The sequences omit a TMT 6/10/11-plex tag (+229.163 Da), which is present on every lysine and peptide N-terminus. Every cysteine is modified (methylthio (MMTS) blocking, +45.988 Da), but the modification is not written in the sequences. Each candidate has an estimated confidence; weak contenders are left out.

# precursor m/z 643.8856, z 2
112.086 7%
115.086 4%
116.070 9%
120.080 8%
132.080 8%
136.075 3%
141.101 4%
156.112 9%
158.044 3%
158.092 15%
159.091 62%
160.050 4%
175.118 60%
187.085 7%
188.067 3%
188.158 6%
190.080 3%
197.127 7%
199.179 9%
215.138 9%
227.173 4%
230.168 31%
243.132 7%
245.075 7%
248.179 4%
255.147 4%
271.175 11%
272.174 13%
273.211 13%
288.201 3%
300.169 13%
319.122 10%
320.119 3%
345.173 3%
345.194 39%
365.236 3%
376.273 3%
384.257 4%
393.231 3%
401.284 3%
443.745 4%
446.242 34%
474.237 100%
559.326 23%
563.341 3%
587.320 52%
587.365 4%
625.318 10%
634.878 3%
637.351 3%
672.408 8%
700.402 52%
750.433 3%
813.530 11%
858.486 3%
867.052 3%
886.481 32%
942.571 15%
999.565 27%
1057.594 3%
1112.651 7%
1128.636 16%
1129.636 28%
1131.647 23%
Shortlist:
* DEIIWLLR (99%)
Mass error: -2.4 ppm; Backbone bonds with an ion: 7 of 7; Neutral mass: 1285.757 Da; Stretches of unproven order: none
Labelled peaks: immonium R-NH3 = 112.09 | y1-NH3 = 158.09 | immonium W = 159.09 | y1 = 175.12 | II-CO internal = 199.18 | EI-CO internal = 215.14 | II internal = 227.17 | intact tag = 230.17 | EI internal = 243.13 | y2-NH3 = 271.18 | IW-CO internal = 272.17 | y2 = 288.20 | IW internal = 300.17 | b1 = 345.19 | y3-NH3 = 384.26 | y3 = 401.28 | a2 = 446.24 | b2 = 474.24 | a3 = 559.33 | b3 = 587.32 | y4 = 587.37 | parent-H2O²⁺ = 634.88 | a4 = 672.41 | b4 = 700.40 | y6 = 813.53 | a5 = 858.49 | b5 = 886.48 | y7 = 942.57 | b6 = 999.57 | b7 = 1112.65

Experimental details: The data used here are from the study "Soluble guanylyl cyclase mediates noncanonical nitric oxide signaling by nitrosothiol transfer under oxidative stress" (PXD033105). Organisms in this study: Mus musculus and Rattus norvegicus. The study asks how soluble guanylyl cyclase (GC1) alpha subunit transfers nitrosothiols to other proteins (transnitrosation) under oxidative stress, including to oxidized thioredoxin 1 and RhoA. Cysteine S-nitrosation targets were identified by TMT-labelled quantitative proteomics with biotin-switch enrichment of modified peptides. Cleavage enzyme: trypsin. The peptides were measured on Q Exactive HF.